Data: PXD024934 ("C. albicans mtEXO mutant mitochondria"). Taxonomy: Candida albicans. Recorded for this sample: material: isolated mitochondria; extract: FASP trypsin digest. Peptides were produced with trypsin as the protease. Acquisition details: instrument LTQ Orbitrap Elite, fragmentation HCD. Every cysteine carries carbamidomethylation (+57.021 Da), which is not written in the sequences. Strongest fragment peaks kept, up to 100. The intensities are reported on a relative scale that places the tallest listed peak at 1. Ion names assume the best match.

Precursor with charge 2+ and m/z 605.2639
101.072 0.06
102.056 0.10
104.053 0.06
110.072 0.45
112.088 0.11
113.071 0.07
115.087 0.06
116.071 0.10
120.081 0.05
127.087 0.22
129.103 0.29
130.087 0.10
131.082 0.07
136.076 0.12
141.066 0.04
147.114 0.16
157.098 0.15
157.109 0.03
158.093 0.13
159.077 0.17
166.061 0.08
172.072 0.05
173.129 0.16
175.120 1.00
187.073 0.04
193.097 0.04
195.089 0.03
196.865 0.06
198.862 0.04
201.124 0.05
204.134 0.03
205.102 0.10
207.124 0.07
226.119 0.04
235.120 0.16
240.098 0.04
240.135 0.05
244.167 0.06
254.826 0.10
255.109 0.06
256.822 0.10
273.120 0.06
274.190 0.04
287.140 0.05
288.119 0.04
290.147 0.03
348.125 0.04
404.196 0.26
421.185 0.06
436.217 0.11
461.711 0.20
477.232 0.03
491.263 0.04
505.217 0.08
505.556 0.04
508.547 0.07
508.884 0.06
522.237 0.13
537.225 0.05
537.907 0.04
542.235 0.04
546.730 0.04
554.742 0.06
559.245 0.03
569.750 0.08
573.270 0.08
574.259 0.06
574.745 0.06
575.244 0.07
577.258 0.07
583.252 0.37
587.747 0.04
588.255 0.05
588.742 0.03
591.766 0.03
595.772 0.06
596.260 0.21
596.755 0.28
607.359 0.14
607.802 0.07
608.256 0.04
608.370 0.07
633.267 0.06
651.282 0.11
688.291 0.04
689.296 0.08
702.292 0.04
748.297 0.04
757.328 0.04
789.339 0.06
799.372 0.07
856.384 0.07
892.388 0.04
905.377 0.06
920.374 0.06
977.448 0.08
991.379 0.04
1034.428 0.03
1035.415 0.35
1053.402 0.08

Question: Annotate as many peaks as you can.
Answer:
| m/z | ion |
|---|---|
| 175.12 | y1 |
| 1035.42 | b9 |
| 596.76 | prec-NH3++ |
| 404.20 | y6++ |
| 596.26 | prec-H2O++ |
| 461.71 | y7++ |
| 159.08 | b2 |
| 522.24 | y4 |
| 158.09 | y1-NH3 |
| 651.28 | y5 |
| 112.09 | Imm-R-NH3 |
| 102.06 | Imm-E |
| 505.22 | y4-NH3 |
| 131.08 | a2 |
| 633.27 | y5-H2O |
| 920.37 | b8 |
| 104.05 | Imm-M |
| 273.12 | y2-NH3 |
| 789.34 | b7 |
| 554.74 | y9++ |
| 421.19 | y3 |
| 905.38 | y7-NH3 |
| 688.29 | b6 |
| 288.12 | b3 |
| 892.39 | a8 |
| 348.13 | int. TMD |
| 141.07 | b2-H2O |
| 1034.43 | y8-NH3 |
| 559.25 | b5 |
| 157.11 | y1-H2O |
| 290.15 | y2 |

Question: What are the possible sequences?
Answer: TGEDRETMDR (0.99)

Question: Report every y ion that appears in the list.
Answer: y1, y2, y3, y4, y5, y6, y7 and y9.

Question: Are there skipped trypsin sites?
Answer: Missed cleavages: 1; C-terminal to R5.